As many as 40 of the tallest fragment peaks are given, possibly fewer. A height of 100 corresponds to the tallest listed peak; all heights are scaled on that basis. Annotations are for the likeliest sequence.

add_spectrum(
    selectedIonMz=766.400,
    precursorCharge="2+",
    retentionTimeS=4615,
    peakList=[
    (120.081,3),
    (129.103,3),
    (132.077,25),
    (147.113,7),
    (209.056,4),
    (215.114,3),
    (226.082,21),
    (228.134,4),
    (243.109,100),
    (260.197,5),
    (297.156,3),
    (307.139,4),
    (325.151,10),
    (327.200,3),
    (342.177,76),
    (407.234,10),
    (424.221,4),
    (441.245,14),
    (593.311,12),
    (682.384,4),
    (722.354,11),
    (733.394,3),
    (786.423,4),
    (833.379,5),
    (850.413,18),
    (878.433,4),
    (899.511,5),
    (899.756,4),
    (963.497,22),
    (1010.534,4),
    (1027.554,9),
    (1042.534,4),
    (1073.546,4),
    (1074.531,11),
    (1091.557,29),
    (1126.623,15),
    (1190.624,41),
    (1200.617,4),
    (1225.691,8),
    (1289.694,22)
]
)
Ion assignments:
  129.103 y1-H2O
  147.113 y1
  215.114 a2
  226.082 b2-NH3
  228.134 int(QV)
  243.109 b2
  260.197 y2
  325.151 b3-NH3
  342.177 b3
  407.234 y3
  424.221 b4-NH3
  441.245 b4
  593.311 y4
  682.384 b6
  722.354 y5
  833.379 y6-NH3
  850.413 y6
  963.497 y7
  1027.554 y8-CH4SO
  1073.546 y8-H2O
  1074.531 y8-NH3
  1091.557 y8
  1126.623 y9-CH4SO
  1190.624 y9
  1225.691 y10-CH4SO
  1289.694 y10
Proposed peptides:
1. NQVVQLQEWM[+15.9949]IK, 99%
Modifications: oxidation on M10; Theoretical neutral mass: 1530.7864 Da; Matched intensity: 86%; Source protein: Mis18-binding protein 1 (MIS18BP1, Q6P0N0); Location: 380-391; Measured neutral mass: 1530.785 Da; Order taken from the database: N1-Q2

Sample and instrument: Biological source: Homo sapiens. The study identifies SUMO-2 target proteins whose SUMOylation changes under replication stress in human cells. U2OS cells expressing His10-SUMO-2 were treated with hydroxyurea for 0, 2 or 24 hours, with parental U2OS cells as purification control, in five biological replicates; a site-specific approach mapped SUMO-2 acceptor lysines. The sample: strain: U2OS; treatment: hydroxyurea; time: 24 h; extract: His10-SUMO-2 conjugate purification (denaturing). The proteins underwent trypsin digestion. For these spectra the fragmentation method was HCD.